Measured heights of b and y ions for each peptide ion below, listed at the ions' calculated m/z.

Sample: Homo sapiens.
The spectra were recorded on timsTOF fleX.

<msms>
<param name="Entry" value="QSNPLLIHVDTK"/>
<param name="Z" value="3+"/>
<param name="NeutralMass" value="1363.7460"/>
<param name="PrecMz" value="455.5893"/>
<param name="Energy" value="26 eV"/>
<productMz>540.278 559.304 825.483 938.567 1035.620</productMz>
<abundance>100 69 38 38 50</abundance>
<ann>"b5" "b10++" "y7" "y8" "y9"</ann>
</msms>

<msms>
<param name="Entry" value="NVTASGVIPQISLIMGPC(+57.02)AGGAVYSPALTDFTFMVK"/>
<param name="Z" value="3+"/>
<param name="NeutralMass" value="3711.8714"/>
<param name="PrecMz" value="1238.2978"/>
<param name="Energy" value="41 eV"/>
<productMz>937.971 988.481 1066.513 1080.605 1095.024 1160.544 1167.637 1280.721</productMz>
<abundance>77 80 17 53 62 80 34 100</abundance>
<ann>"y18++" "y8" "y20++" "b11" "y21++" "y22++" "b12" "b13"</ann>
</msms>

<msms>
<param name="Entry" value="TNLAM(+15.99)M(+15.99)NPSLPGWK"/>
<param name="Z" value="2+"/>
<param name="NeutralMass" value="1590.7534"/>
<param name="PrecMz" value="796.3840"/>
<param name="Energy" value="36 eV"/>
<productMz>898.478 905.386 992.418 1045.514 1105.502 1192.549</productMz>
<abundance>11 39 100 37 29 52</abundance>
<ann>"y8" "b8" "b9" "y9" "b10" "y10"</ann>
</msms>

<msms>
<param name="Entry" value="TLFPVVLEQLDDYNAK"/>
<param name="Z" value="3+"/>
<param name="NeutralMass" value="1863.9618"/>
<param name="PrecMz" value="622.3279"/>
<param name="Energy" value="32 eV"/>
<productMz>725.310 838.394 899.524 966.453 1027.582 1095.495</productMz>
<abundance>21 100 23 57 83 57</abundance>
<ann>"y6" "y7" "b8" "y8" "b9" "y9"</ann>
</msms>

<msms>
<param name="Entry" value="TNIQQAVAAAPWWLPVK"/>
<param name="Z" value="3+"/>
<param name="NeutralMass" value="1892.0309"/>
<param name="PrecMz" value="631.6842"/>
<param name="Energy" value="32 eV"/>
<productMz>457.241 896.499 897.479 925.529 968.516 996.567 1067.604</productMz>
<abundance>49 18 18 87 18 37 100</abundance>
<ann>"b4" "y16++" "b9" "y7" "b10" "y8" "y9"</ann>
</msms>

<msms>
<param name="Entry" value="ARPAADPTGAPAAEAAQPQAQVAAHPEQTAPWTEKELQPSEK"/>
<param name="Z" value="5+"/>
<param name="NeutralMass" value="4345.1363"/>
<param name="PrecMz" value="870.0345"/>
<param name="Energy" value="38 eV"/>
<productMz>709.855 908.458 958.520 985.988 999.494 1068.024 1076.548 1147.585 1188.611</productMz>
<abundance>81 56 62 58 100 76 32 62 71</abundance>
<ann>"b16++" "b10" "y8" "b21++" "y17++" "y18++" "b12" "b13" "y10"</ann>
</msms>

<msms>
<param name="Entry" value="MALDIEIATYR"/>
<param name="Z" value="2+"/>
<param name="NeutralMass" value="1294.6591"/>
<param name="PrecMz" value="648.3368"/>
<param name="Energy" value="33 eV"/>
<productMz>439.230 857.444 865.478 958.491 980.505 1093.589 1164.626</productMz>
<abundance>1 5 2 2 100 12 6</abundance>
<ann>"y3" "b8" "y7" "b9" "y8" "y9" "y10"</ann>
</msms>